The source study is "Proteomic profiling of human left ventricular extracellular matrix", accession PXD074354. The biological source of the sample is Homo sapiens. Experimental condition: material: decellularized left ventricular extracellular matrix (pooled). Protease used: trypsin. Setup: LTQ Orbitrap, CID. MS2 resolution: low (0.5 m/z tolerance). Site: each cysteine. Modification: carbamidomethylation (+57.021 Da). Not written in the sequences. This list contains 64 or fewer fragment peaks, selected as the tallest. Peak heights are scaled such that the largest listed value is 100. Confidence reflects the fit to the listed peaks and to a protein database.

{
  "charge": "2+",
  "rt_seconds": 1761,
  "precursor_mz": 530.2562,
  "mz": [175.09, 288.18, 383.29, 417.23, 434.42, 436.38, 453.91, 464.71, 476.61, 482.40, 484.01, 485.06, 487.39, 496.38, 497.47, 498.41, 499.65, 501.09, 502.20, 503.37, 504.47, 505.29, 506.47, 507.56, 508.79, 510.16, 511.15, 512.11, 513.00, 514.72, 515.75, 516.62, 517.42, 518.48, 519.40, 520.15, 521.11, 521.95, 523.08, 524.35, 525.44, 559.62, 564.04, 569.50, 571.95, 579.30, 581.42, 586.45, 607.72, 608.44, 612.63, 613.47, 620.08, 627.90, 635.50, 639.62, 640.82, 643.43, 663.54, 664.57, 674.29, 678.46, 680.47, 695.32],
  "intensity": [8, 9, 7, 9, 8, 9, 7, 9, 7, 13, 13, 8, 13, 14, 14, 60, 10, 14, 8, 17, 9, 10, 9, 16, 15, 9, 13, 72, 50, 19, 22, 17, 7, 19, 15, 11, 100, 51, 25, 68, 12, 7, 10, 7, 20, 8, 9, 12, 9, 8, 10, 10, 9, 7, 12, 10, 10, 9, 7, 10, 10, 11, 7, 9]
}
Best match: MGEVM[Oxidation]HALR
ID confidence: toss-up
Runners-up: nothing close
Fragment ions: {"y1": 175.09, "y2": 288.18, "b4": 417.23, "y7^2": 436.38, "y4": 496.38, "precursor-H2O^2": 521.11, "y5": 643.43}